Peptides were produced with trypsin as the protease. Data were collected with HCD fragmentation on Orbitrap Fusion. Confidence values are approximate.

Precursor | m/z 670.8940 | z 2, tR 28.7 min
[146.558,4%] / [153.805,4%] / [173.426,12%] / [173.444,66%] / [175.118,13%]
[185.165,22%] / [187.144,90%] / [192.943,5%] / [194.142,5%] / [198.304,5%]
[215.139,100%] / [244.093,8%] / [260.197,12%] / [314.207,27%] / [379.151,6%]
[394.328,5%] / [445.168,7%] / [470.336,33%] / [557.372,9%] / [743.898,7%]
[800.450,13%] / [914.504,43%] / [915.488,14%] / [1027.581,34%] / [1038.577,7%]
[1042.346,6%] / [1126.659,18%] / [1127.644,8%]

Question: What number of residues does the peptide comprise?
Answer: 12 residues.

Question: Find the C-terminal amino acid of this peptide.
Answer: Lysine, symbol K.

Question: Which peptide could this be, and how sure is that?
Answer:
1. TLVINENSPIIK, probability 0.99

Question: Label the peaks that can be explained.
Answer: 260.197: y(2) | 470.336: y(4) | 557.372: y(5) | 800.450: y(7) | 914.504: y(8) | 1027.581: y(9) | 1126.659: y(10) | 215.139: b(2) | 314.207: b(3) | 187.144: a(2) | 244.093: internal-NE | 445.168: internal-NENS

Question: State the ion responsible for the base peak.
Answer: Identity of m/z 215.139: b(2) - the first 2 residues (TL), charge 1+.

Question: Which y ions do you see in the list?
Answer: y2, y4, y5, y7, y8, y9 and y10.

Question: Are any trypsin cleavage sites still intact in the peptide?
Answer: Count: 0.